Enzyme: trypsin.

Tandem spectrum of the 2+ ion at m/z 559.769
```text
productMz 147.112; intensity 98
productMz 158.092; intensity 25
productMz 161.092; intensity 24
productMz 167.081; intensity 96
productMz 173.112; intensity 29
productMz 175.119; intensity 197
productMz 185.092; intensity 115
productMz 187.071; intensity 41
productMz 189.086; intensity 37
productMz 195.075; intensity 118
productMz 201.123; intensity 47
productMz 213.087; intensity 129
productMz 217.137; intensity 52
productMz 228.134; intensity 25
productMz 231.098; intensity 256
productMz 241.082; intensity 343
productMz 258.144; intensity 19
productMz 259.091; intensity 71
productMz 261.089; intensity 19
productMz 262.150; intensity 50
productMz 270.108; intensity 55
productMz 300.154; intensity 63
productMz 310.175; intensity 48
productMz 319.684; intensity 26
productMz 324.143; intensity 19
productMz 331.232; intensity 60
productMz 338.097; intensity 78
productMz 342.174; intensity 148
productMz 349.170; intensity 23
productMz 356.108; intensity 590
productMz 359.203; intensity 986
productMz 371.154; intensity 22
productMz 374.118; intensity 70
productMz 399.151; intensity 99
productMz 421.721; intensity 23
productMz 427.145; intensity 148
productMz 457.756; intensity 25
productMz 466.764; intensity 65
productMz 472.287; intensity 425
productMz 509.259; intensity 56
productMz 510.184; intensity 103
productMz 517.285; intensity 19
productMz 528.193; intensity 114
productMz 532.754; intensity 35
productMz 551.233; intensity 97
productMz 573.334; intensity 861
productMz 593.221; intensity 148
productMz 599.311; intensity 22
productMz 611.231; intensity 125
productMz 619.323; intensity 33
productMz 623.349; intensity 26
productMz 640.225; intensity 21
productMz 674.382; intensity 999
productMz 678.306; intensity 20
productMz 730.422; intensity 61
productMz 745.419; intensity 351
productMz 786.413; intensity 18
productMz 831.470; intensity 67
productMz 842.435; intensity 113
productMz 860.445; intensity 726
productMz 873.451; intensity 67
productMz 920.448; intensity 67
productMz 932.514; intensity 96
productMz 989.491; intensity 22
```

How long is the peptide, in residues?
10 residues.

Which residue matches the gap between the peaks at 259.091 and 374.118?
The gap comes to 115.027. The residue that fits is aspartate (D), residue mass 115.027.

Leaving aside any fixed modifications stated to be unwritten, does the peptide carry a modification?
None.

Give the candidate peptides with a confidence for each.
EEDATTLPSR
Estimated confidence: confident, 99%
Competing matches: n/a

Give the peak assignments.
y6 (674.382), y3 (359.203), y5 (573.334), y8 (860.445), b3-H2O (356.108), y4 (472.287), y7 (745.419), b2-H2O (241.082), a2 (231.098), y1 (175.119), y3-NH3 (342.174), b4-H2O (427.145), internal PS (185.092), b5-H2O (528.193), y8-H2O (842.435), internal PS-H2O (167.081), b2 (259.091), b3 (374.118), y2 (262.150), internal DA (187.071), y1-NH3 (158.092), y8-H2O++ (421.721), y9 (989.491)

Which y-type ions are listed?
y1, y2, y3, y4, y5, y6, y7, y8 and y9.